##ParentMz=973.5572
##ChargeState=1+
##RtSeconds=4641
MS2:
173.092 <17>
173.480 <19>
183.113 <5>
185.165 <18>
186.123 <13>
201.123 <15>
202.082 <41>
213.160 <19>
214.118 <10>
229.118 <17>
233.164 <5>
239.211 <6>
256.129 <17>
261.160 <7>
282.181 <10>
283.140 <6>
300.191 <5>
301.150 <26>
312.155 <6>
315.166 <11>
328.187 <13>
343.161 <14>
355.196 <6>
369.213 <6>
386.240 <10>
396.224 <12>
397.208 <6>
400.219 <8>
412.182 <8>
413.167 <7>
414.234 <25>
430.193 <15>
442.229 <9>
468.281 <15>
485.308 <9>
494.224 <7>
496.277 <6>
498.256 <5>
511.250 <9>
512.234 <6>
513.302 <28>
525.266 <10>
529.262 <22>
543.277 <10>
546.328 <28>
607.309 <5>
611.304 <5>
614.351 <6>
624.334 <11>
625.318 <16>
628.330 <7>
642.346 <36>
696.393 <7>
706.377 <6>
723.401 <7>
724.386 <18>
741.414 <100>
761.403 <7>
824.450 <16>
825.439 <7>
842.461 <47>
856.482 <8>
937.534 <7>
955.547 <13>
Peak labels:
ion	m/z
internal-LS-H2O	183.113
a2	185.165
internal-NV-CO	186.123
internal-LS	201.123
internal-SN	202.082
b2	213.160
internal-NV	214.118
internal-VE	229.118
internal-SNV-H2O	283.140
b3	300.191
internal-SNV	301.150
internal-LSN	315.166
internal-VEV	328.187
internal-NVE	343.161
a4	386.240
b4-H2O	396.224
b4-NH3	397.208
b4	414.234
internal-SNVE	430.193
internal-NVEV	442.229
a5	485.308
b5-NH3	496.277
b5	513.302
a6	614.351
b6-H2O	624.334
b6-NH3	625.318
b6	642.346
b7-H2O	723.401
b7-NH3	724.386
b7	741.414
y7	761.403
b8-H2O	824.450
b8-NH3	825.439
b8	842.461
y8-H2O	856.482
precursor-H2O	955.547
Best candidate: VLSNVEVTL (confidence 99%)
Modified residues: none
Theoretical neutral mass: 972.5492 Da
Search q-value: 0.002
Protein: Cytoplasmic dynein 1 heavy chain 1 (DYNC1H1, Q14204)
Location: 1781-1789
Taxon: Homo sapiens
Measured neutral mass: 972.550 Da
Residues the ladder does not order: V1-L2

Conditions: Organism: Homo sapiens. The analysis was done without digesting the sample with a protease. Measured on Orbitrap Fusion.